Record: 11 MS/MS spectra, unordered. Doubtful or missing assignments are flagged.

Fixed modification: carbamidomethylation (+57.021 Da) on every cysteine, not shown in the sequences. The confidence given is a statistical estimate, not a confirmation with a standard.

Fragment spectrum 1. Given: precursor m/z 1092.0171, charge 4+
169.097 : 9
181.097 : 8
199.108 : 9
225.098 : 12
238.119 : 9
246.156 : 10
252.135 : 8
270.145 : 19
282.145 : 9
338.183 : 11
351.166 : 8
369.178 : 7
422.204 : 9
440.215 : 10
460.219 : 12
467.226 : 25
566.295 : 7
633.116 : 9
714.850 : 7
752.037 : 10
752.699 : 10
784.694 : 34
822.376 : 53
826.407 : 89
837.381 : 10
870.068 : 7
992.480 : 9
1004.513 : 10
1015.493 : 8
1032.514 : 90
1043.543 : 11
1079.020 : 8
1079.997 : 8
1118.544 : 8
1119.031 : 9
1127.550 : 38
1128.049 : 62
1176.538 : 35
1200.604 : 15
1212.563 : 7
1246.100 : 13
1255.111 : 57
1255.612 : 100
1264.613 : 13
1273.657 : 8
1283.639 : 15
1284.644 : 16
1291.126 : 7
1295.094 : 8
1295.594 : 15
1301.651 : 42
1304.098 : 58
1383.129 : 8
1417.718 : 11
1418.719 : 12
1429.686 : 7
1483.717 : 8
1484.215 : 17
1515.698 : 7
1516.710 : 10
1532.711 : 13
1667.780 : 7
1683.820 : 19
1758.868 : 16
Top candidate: unassigned

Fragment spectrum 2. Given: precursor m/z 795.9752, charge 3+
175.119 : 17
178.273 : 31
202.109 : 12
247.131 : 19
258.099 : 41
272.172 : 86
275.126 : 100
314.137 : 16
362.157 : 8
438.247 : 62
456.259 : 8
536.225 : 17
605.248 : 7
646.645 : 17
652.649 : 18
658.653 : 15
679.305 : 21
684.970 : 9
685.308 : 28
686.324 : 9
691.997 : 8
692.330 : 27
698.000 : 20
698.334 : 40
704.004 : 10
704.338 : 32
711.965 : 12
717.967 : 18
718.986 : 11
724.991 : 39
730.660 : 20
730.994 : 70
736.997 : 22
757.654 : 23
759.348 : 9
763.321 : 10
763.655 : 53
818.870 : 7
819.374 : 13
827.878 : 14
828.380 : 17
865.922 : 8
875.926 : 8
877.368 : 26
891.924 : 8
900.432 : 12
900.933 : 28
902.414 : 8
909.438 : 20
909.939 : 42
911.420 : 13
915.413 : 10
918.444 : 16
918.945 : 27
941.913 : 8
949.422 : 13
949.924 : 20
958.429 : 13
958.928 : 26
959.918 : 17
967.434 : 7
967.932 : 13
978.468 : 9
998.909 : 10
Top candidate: not identified

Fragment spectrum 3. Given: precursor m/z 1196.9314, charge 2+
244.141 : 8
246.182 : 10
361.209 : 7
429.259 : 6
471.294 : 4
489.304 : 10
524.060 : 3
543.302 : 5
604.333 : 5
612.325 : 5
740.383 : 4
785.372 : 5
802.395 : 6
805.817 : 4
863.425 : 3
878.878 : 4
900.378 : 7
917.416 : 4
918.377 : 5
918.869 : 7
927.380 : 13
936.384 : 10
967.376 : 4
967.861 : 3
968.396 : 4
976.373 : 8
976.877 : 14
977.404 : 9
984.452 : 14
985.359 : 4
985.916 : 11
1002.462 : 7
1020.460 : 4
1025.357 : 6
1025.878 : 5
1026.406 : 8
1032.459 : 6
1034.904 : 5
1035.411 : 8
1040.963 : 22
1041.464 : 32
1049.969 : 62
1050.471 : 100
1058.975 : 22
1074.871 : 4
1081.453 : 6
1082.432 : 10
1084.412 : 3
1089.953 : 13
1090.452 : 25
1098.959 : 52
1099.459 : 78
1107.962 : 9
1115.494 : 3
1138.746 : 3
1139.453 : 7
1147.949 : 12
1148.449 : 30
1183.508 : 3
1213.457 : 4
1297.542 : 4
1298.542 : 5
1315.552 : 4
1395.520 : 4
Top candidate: RSGKNS[Phospho]QEDS[Phospho]EDS[Phospho]EDKDVK
Confidence: secure
PTMs: phosphorylation on S6, phosphorylation on S10 and phosphorylation on S13
Fragment matches:
precursor-H3PO4(2+) isotope: 1148.449
b9-H3PO4: 984.452
precursor-H3PO4(2+): 1147.949
y4: 489.304
b9: 1082.432
y2: 246.182
b2: 244.141
y3: 361.209
y7: 900.378
y7-H3PO4: 802.395
b4: 429.259
b17-H3PO4(2+): 1025.357
b5: 543.302
y5: 604.333
b6-H3PO4: 612.325
b7-H3PO4: 740.383
y4-H2O: 471.294
b12-H3PO4: 1395.520
y10-H3PO4: 1213.457
y8-H3PO4: 917.416

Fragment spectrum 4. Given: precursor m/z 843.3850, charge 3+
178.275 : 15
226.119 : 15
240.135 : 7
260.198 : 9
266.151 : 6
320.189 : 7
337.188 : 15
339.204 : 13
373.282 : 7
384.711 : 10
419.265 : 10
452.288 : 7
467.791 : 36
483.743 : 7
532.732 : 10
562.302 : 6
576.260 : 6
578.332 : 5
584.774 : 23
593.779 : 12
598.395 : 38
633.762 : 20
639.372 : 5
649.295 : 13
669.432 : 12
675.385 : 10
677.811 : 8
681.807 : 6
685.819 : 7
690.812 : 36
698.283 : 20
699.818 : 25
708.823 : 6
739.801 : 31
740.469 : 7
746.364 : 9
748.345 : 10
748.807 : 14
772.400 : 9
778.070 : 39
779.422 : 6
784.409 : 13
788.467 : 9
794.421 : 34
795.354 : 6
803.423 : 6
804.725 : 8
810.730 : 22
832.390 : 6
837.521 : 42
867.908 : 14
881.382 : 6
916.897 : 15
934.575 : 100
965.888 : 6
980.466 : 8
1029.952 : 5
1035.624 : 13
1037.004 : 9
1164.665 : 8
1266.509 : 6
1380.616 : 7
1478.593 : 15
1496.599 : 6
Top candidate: RKRES[Phospho]ES[Phospho]ESDETPPAAPQLIK
Confidence: probable
Not ruled out: RKRES[Phospho]ESES[Phospho]DETPPAAPQLIK - outside chance
The doubt is over which residue is modified.
PTMs: phosphorylation on S5 and phosphorylation on S7
Fragment matches (top candidate):
y9: 934.575
y8: 837.521
y5: 598.395
y9(2+): 467.791
precursor-H3PO4(3+): 810.730
b11-H3PO4(2+): 698.283
b10-H3PO4(2+): 633.762
int PQ: 226.119
b16-H3PO4(2+): 916.897
int PPAA: 337.188
b12-H3PO4(2+): 748.807
int PQL: 339.204
y10: 1035.624
y6: 669.432
y8(2+): 419.265
b6-H3PO4(2+): 384.711
b8-H3PO4(2+): 532.732
y2: 260.198
y11: 1164.665
int PAA: 240.135
b5-H3PO4(2+): 320.189
y3: 373.282
y7: 740.469
int PQLI: 452.288
int PPAAPQ: 562.302
b15-H3PO4(2+): 881.382
b16(2+): 965.888
int PPA: 266.151
b12-H3PO4: 1496.599
b10-H3PO4: 1266.509
b5-H3PO4: 639.372
int PAAPQL: 578.332

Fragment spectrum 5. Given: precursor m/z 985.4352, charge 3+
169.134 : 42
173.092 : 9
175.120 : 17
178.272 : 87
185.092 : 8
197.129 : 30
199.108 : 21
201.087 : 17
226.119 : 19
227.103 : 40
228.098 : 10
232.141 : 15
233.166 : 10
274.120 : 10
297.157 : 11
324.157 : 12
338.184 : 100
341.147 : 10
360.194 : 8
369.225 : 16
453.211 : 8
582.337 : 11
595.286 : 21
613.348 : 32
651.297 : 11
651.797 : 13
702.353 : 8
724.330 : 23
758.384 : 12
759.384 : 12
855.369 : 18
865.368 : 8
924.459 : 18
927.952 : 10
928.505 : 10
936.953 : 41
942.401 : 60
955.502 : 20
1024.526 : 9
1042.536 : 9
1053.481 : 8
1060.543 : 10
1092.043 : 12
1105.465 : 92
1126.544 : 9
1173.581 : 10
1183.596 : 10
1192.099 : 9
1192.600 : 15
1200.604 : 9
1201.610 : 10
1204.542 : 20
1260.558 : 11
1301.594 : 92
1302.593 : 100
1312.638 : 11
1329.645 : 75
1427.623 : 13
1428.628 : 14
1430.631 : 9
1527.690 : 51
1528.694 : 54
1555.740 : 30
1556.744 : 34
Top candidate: AELS[Phospho]YRGPVSGTEPEPVYSMEAADYR
Confidence: secure
PTMs: phosphorylation on S4
Fragment matches:
y11 isotope: 1302.593
y2: 338.184
y11: 1301.594
y9: 1105.465
b13-H3PO4: 1329.645
y8: 942.401
y13 isotope: 1528.694
y13: 1527.690
int PV-CO: 169.134
int EP: 227.103
b15-H3PO4 isotope: 1556.744
int PV: 197.129
b15-H3PO4: 1555.740
y6: 724.330
y5: 595.286
int EP-CO: 199.108
b9-H3PO4: 955.502
y10: 1204.542
y7: 855.369
b2: 201.087
y1: 175.120
b13 isotope: 1428.628
b13: 1427.623
y11(2+) isotope: 651.797
b7-H3PO4: 759.384
int PEP: 324.157
y11(2+): 651.297
b12-H3PO4 isotope: 1201.610
b10-H3PO4: 1042.536
y12: 1430.631
a2: 173.092
b12-H3PO4: 1200.604
int PVY: 360.194
b6-H3PO4: 702.353
b9: 1053.481
y3: 453.211

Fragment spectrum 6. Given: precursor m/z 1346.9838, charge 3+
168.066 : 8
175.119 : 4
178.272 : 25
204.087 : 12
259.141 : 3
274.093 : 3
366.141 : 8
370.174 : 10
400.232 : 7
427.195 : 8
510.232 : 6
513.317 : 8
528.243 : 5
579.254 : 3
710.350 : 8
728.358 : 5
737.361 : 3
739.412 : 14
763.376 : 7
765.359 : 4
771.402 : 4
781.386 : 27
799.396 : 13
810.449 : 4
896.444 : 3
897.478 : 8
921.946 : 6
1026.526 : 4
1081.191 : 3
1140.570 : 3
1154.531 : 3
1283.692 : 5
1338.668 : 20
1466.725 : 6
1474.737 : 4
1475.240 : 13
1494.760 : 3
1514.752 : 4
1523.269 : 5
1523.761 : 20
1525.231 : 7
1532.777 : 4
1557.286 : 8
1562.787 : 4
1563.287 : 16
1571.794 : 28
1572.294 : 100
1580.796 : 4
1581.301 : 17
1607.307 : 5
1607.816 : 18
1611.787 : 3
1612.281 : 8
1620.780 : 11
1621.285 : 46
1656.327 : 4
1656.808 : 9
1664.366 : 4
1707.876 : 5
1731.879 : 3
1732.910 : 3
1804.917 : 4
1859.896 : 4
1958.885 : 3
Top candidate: TGPSGQSLAPPPPPYRQPPGVPNGPSS[Phospho]PTNESAPELPQR
Confidence: probable
Not ruled out: TGPSGQSLAPPPPPYRQPPGVPNGPS[Phospho]SPTNESAPELPQR - outside chance
The doubt is over which residue is modified.
PTMs: phosphorylation on S27
Fragment matches (top candidate):
b9-H2O: 781.386
y12: 1338.668
y31-H3PO4(2+) isotope: 1607.816
y6: 739.412
y28-H3PO4(2+) isotope: 1475.240
b9: 799.396
y30(2+): 1620.780
int PSGQ: 370.174
y4: 513.317
b8-H2O: 710.350
y30-NH3(2+): 1612.281
y8: 897.478
y3: 400.232
b6-H2O: 510.232
b6: 528.243
y29-H3PO4(2+): 1523.269
y31-H3PO4(2+): 1607.307
b8: 728.358
y1: 175.119
a9: 771.402
y28-H3PO4(2+): 1474.737
y7: 810.449
y18-H3PO4: 1859.896
y9: 1026.526
b10: 896.444
b17 isotope: 1732.910
b17: 1731.879
y22(2+): 1154.531
y10: 1140.570
y30-H2O(2+): 1611.787

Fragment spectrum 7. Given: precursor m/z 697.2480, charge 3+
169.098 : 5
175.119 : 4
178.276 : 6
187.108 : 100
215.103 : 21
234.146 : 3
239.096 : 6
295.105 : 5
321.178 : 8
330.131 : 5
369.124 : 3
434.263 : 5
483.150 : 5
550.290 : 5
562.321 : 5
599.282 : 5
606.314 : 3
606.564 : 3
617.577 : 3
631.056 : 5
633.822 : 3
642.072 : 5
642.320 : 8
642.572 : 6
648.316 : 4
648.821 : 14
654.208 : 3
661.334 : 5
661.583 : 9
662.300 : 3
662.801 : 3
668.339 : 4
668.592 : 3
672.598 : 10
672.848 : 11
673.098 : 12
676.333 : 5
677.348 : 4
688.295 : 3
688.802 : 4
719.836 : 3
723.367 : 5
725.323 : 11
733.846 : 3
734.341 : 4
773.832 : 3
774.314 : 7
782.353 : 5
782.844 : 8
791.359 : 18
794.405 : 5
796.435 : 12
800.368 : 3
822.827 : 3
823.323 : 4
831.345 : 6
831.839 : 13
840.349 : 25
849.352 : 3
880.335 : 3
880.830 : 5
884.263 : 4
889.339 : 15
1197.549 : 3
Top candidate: DVDDGS[Phospho]GS[Phospho]PHS[Phospho]PHQLSSK
Confidence: secure
PTMs: phosphorylation on S6, phosphorylation on S8 and phosphorylation on S11
Fragment matches:
a2: 187.108
b2: 215.103
y16-H3PO4(2+): 889.339
y7: 796.435
y3: 321.178
y14-H3PO4(2+): 774.314
y4: 434.263
b3: 330.131
y10(2+): 599.282
y10-H3PO4(2+): 550.290
y5: 562.321
y2: 234.146
y12-H3PO4(2+) isotope: 662.801
y12-H3PO4(2+): 662.300
y10: 1197.549

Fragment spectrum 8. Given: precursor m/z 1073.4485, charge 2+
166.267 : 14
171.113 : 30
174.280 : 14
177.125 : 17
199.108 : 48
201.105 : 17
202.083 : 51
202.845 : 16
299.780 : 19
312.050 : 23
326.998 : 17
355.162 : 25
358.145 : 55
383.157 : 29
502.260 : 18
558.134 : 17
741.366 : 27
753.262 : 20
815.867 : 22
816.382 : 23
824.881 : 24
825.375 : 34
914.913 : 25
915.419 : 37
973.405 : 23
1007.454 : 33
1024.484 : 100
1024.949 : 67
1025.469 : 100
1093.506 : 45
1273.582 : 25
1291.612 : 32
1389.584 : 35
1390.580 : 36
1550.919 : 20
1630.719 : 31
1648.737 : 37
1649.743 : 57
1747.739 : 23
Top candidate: unidentified

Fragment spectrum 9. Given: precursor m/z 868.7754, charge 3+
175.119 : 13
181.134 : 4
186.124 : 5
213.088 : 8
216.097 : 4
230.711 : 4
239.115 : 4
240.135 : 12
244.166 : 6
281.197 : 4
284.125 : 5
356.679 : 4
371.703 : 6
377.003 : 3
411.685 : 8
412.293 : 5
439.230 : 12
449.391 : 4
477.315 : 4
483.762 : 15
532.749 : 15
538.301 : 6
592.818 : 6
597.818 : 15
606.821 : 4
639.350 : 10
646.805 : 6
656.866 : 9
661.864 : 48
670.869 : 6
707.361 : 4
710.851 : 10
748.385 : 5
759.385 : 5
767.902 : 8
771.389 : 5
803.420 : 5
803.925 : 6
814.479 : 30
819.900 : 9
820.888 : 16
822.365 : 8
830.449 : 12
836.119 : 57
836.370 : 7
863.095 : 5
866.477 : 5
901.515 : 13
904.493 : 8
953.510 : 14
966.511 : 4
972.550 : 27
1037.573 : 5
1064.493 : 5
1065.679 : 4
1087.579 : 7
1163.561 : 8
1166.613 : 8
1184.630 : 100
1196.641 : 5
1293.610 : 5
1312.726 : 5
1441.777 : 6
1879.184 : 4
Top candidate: RRVS[Phospho]QDLEVEKPDASPTSLQLR
Confidence: secure
PTMs: phosphorylation on S4
Fragment matches:
y11: 1184.630
precursor-H3PO4(3+): 836.119
b11-H3PO4(2+): 661.864
y7: 814.479
y9: 972.550
b8(2+): 532.749
b10-H3PO4(2+): 597.818
b8-H3PO4(2+): 483.762
y8: 901.515
y1: 175.119
b11(2+): 710.851
y12(2+): 656.866
int PD: 213.088
b9: 1163.561
y11-H2O: 1166.613
b13-H3PO4(2+): 767.902
b6(2+): 411.685
b6: 822.365
y10: 1087.579
y13: 1441.777
b14-H3PO4(2+) isotope: 803.925
b10(2+): 646.805
y11(2+): 592.818
b14-H3PO4(2+): 803.420
precursor-NH3(3+): 863.095
int PDA: 284.125
y12: 1312.726
b8: 1064.493
b12(2+): 759.385
b8-H3PO4: 966.511

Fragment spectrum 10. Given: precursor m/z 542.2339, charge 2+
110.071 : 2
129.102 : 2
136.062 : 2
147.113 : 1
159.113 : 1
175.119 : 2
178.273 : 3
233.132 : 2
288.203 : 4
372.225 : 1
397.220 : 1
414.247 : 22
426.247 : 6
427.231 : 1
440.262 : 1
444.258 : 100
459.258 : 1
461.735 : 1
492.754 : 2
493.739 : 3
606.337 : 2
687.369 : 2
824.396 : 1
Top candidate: unassigned

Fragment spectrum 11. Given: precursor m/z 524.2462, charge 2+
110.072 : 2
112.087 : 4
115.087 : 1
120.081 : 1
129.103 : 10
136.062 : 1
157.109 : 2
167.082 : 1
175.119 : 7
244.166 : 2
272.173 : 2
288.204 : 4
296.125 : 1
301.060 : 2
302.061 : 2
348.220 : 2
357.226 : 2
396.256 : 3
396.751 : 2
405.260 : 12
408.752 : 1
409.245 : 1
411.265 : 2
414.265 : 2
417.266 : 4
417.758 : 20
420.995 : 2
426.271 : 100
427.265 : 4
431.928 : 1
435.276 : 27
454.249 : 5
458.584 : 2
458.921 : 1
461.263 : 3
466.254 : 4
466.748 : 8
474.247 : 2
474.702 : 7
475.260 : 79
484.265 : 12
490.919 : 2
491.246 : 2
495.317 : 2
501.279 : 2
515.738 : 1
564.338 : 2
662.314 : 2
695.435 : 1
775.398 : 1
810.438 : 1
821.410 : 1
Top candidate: none found

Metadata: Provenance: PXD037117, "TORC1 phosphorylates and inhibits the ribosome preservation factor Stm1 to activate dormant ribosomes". The study covers Saccharomyces cerevisiae and Homo sapiens. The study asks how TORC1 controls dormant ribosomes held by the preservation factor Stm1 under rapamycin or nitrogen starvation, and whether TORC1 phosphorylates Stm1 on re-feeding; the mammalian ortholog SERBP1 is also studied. Tandem mass spectra were obtained on Orbitrap Fusion Lumos.